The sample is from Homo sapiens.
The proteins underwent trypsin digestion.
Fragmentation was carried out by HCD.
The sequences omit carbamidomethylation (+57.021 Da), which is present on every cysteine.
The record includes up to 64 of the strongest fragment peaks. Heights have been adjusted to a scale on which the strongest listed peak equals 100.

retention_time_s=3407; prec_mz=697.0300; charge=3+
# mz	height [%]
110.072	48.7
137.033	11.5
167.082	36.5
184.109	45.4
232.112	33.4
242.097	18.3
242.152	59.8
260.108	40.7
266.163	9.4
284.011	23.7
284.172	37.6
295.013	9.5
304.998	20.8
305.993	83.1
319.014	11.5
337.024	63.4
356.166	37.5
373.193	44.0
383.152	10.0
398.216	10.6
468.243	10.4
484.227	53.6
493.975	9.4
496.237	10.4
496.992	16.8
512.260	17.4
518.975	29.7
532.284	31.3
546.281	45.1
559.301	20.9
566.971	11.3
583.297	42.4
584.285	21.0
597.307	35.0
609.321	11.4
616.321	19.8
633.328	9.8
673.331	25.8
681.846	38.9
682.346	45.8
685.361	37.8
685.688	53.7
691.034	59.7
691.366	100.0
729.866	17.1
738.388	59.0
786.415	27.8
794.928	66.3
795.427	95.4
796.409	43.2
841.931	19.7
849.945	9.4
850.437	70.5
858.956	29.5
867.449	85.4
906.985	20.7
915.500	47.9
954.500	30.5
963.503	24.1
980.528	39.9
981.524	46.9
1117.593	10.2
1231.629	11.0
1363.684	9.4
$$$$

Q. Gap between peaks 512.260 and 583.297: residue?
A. Gap: 71.037 | Match: alanine (A) | Residue mass: 71.037

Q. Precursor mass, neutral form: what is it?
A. 2088.068 Da [(m/z − 1.00728) × 3].

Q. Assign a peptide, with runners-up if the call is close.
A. QMLQLLMNHLANVANNHK
ID confidence: 90%

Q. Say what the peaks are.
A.
parent-NH3^3	691.366
y_14^2 13C	795.427
y_8	867.449
y_15-NH3^2	850.437
y_14^2	794.928
int(LQ)	242.152
parent-H2O^3	691.034
y_13^2	738.388
b_4-NH3	484.227
imm H	110.072
y_16^2	915.500
y_9 13C	981.524
y_12^2 13C	682.346
b_9-H2O^2	546.281
b_3	373.193
y_7	796.409
y_5	583.297
b_2	260.108
y_9	980.528
y_12^2	681.846
y_2	284.172
b_3-NH3	356.166
b_5-NH3	597.307
a_2	232.112
b_8-H2O	954.500
y_15^2	858.956
y_14-NH3^2	786.415
y_12-NH3^2	673.331
y_9-NH3	963.503
y_10^2	559.301
y_16-NH3^2	906.985
y_11^2	616.321
b_2-H2O	242.097
y_4	512.260
y_13-NH3^2	729.866
y_11	1231.629
y_3	398.216
int(LMNH)	496.237
y_10	1117.593
int(MNH)	383.152
y_2-H2O	266.163

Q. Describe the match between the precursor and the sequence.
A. m/z (calc) = 697.0313; error = -1.9 ppm.

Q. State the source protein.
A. Rho GTPase-activating protein 26 (ARHGAP26, Q9UNA1), residues 502 to 519.

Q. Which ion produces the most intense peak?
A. The ion parent-NH3^3 accounts for m/z 691.366: the whole peptide after loss of ammonia.